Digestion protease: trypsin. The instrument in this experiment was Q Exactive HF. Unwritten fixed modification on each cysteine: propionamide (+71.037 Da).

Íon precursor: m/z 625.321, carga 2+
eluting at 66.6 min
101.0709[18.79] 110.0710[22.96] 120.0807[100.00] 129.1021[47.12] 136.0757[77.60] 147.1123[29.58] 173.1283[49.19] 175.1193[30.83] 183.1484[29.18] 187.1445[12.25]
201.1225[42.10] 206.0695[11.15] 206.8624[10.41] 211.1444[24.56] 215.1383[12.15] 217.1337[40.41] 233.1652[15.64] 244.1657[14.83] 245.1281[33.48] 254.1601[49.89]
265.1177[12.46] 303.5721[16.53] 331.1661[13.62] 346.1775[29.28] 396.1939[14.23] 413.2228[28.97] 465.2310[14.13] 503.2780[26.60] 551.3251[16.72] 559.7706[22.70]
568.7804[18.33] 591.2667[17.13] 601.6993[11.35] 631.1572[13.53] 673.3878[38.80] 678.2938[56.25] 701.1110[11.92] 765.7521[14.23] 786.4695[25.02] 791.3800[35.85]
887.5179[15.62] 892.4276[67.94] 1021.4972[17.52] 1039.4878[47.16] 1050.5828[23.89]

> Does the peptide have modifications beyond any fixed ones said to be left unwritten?
No modification to report.

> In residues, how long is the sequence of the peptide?
11 residues long.

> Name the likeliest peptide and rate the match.
IPFTLSMNNGR
Posterior probability: 0.99
Lower-ranked matches: -

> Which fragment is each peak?
175.1193 [y1]; 346.1775 [y3]; 591.2667 [y5]; 678.2938 [y6]; 791.3800 [y7]; 396.1939 [y7(2+)]; 892.4276 [y8]; 1039.4878 [y9]; 568.7804 [y10(2+)]; 211.1444 [b2]; 1021.4972 [y9-H2O]; 559.7706 [y10-H2O(2+)]; 183.1484 [a2]; 120.0807 [imm F]

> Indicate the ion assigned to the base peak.
m/z 120.0807 represents imm F, namely the immonium ion of phenylalanine.

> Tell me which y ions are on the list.
y1, y3, y5, y6, y7, y8, y9 and y10.